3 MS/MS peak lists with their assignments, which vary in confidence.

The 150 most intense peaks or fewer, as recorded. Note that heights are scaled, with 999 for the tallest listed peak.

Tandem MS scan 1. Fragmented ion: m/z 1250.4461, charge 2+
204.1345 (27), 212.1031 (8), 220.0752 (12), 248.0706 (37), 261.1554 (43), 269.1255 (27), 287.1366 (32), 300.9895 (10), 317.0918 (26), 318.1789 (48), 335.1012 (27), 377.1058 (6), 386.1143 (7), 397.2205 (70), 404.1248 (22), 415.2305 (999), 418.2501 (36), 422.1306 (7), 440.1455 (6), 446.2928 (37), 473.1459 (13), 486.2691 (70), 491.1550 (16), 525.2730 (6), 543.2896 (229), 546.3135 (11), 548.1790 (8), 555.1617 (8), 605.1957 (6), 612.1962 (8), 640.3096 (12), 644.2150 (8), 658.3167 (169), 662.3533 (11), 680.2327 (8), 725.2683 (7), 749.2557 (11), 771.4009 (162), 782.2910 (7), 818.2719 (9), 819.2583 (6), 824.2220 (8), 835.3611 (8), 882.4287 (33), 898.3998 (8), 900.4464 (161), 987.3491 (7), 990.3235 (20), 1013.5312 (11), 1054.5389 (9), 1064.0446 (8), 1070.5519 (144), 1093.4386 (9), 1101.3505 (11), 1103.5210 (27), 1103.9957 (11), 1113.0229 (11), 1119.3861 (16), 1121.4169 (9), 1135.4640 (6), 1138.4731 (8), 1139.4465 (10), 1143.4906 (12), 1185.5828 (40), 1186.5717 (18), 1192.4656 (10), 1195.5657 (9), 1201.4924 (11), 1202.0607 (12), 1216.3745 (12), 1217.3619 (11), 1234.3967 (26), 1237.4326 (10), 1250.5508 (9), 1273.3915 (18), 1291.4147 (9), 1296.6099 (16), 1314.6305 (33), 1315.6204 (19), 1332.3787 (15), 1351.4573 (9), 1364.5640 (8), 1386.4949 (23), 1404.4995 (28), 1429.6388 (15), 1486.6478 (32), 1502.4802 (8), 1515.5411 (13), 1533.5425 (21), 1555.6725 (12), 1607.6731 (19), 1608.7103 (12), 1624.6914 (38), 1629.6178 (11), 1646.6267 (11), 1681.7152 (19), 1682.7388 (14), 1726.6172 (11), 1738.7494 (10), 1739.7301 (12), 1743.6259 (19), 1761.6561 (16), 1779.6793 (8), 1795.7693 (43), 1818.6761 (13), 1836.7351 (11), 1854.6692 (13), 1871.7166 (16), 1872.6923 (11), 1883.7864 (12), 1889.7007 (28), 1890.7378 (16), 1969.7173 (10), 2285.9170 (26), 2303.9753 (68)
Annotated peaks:
204.1345  y2
212.1031  internal-PGG
220.0752  a2
248.0706  b2
261.1554  y3
269.1255  internal-PGGG
317.0918  b3-H2O
318.1789  y4
335.1012  b3
404.1248  b4-H2O
415.2305  y5
422.1306  b4
486.2691  y6
491.1550  b5-H2O
543.2896  y7
548.1790  b6-H2O
605.1957  b7-H2O
640.3096  y8-H2O
658.3167  y8
680.2327  b8
749.2557  b9-H3PO4
771.4009  y9
882.4287  y10-H2O
900.4464  y10
987.3491  y21-H2O++
1013.5312  y11
1070.5519  y12
1185.5828  y13
1217.3619  b13-H3PO4
1296.6099  y14-H2O
1314.6305  y14
1332.3787  b14-H3PO4
1429.6388  y15
1486.6478  y16
1502.4802  b16-H3PO4
1555.6725  y17-H3PO4
1779.6793  y19-H3PO4
1836.7351  y20-H3PO4
ID: C[Carbamidomethyl]SSSSGGGS[Phospho]S[Phospho]GDEDGLELDGAPGGGK 0.35 / C[Carbamidomethyl]SSS[Phospho]SGGGSS[Phospho]GDEDGLELDGAPGGGK 0.30 / C[Carbamidomethyl]SSSS[Phospho]GGGSS[Phospho]GDEDGLELDGAPGGGK 0.25
Too few site-determining ions to place the modification firmly.
Protein match: Protein RCC2 (RCC2, Q9P258)

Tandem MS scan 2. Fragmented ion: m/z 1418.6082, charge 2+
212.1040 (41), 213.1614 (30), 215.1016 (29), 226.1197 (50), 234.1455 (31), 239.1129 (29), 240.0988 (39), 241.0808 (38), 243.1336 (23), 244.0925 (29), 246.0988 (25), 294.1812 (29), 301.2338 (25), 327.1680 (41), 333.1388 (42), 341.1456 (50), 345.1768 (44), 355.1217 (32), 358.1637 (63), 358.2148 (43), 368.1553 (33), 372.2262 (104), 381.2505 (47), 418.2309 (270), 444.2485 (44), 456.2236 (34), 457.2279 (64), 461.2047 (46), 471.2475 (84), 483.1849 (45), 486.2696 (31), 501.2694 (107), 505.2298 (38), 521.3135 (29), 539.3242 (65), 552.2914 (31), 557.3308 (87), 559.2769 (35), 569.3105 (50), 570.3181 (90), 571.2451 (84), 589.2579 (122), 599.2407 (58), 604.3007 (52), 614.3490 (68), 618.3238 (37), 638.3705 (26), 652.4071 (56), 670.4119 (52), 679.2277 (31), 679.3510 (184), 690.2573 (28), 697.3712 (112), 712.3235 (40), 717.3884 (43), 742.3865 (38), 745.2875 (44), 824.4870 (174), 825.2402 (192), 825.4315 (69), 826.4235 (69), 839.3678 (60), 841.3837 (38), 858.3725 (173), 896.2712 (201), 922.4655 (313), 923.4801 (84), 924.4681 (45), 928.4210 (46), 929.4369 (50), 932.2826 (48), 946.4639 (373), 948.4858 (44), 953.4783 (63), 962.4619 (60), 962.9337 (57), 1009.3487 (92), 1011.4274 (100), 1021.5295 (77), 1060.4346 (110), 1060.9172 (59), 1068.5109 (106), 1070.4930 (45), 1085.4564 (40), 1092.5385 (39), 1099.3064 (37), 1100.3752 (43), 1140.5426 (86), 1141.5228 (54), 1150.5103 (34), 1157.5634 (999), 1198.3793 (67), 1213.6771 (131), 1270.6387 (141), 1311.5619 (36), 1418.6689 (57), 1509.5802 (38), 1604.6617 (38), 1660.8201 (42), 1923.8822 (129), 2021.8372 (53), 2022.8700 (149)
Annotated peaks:
215.1016  b2
234.1455  y2
358.1637  internal-DLE
358.2148  internal-LFP
418.2309  y4
457.2279  b4
471.2475  internal-DLEL
501.2694  y5-H3PO4
570.3181  b5
599.2407  y5
614.3490  y6-H3PO4
712.3235  y6
717.3884  b6
824.4870  y8-H3PO4
922.4655  y8
1011.4274  y18-H3PO4++
1021.5295  y9
1060.4346  y18++
1141.5228  y20-H3PO4++
1311.5619  y22++
2021.8372  y18-H3PO4
ID: VDLELFPS[Phospho]PDM[Oxidation]EC[Carbamidomethyl]ADVPLLT[Phospho]PSSK 0.90
PTMs: phosphorylation on S8, oxidation on M11, carbamidomethylation on C13 and phosphorylation on T20 | Protein match: Protein C-ets-1 (ETS1, P14921)

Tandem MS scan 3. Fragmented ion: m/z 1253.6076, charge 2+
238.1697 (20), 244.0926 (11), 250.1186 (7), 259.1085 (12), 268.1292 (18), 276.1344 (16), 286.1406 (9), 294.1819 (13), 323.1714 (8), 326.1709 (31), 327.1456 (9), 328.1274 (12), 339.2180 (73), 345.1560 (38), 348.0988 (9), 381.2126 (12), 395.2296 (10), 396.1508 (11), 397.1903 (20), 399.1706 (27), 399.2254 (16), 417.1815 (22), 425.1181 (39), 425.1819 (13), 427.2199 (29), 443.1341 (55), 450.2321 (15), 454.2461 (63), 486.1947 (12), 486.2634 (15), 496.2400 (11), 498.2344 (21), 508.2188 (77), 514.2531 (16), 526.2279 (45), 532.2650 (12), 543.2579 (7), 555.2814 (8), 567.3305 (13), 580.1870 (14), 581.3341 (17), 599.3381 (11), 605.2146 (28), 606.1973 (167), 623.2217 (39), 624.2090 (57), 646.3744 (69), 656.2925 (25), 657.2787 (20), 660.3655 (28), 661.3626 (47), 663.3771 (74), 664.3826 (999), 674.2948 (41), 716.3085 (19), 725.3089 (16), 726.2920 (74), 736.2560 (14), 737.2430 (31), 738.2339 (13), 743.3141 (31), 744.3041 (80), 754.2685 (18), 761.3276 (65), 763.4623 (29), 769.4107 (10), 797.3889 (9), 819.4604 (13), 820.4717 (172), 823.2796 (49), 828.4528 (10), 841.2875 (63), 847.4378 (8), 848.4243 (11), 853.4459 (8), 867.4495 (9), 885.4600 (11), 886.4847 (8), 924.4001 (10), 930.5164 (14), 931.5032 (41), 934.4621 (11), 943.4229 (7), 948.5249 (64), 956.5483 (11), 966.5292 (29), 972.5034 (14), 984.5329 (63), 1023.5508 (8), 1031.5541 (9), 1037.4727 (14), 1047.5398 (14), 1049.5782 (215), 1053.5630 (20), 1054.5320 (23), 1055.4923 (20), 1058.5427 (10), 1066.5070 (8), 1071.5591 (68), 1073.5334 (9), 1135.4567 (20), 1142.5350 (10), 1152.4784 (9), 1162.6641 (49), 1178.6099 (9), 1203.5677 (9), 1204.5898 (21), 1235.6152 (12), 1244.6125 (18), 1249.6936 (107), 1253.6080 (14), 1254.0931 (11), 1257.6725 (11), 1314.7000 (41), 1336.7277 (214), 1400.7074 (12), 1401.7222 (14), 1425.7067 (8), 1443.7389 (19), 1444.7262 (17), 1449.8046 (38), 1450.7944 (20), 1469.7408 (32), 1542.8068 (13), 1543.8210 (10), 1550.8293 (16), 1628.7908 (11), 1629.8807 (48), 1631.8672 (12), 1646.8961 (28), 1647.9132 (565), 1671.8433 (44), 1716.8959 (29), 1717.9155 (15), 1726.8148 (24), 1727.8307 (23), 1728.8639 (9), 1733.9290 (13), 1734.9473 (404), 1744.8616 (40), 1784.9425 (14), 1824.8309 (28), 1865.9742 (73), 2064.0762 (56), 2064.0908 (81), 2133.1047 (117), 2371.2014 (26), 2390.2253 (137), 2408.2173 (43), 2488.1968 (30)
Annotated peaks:
244.0926  b2
294.1819  y2
395.2296  y3
847.4378  y7
934.4621  y8
1047.5398  y9
1244.6125  p-H2O++
1253.6080  p++
1257.6725  y11
1314.7000  y12
1443.7389  y13
1542.8068  y14
1543.8210  y14 iso1
1671.8433  y15
1784.9425  y16
ID: DQST[Phospho]PIIEVEGPLLSDTHVTFK 0.50 / DQS[Phospho]TPIIEVEGPLLSDTHVTFK 0.40
Too few site-determining ions to place the modification firmly.
Protein match: Nuclear receptor subfamily 2 group C member 2 (NR2C2, P49116)

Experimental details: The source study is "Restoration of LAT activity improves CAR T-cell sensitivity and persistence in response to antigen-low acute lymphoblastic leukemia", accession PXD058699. The sample comes from Homo sapiens. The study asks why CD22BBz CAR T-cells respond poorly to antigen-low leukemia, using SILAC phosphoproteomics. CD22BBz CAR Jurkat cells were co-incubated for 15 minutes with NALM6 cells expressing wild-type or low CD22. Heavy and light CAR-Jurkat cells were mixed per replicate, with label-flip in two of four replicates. Digestion enzyme: trypsin. Instrument: Q Exactive HF-X. Peaks come from MaxQuant's processed lists, in which most multiply charged fragments are given as 1+.